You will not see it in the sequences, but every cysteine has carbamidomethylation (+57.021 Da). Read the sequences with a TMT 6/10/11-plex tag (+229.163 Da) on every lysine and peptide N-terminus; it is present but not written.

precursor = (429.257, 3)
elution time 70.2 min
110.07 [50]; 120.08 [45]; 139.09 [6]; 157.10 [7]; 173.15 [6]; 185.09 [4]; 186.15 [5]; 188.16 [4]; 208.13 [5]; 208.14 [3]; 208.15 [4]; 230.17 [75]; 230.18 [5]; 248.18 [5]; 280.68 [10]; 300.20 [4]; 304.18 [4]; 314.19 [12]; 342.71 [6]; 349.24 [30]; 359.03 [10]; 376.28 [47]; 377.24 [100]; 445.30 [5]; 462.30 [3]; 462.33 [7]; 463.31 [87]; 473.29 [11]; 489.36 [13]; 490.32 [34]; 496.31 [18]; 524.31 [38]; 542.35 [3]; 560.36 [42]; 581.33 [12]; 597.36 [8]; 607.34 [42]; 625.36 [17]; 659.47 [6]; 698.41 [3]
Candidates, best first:
#1 FFTTPSK - confident
Modifications: only the fixed ones | Elemental formula: C56[13C]8H98N10[15N]2O15 | Calculated monoisotopic mass: 1284.7484 Da | Share of listed intensity explained: 73% | Backbone bonds with an ion: 6 of 6 | Species: Homo sapiens | Neutral mass: 1284.749 Da | Order not fixed by the main ion series: none
Labelled peaks: 377.24 [b1] | 463.31 [y2] | 230.17 [whole tag] | 376.28 [y1] | 120.08 [immonium F] | 607.34 [b3-H2O] | 560.36 [y3] | 524.31 [b2] | 349.24 [a1] | 496.31 [a2] | 625.36 [b3] | 280.68 [y3^2] | 597.36 [a3] | 157.10 [internal-PS-CO] | 445.30 [y2-H2O] | 185.09 [internal-PS] | 542.35 [y3-H2O]

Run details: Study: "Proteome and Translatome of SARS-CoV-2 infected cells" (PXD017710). The sample was sourced from Homo sapiens. Recorded for this sample: run type: fraction series; material: cells; fraction: 8. Digestion enzyme: trypsin. Acquisition: HCD on Q Exactive HF.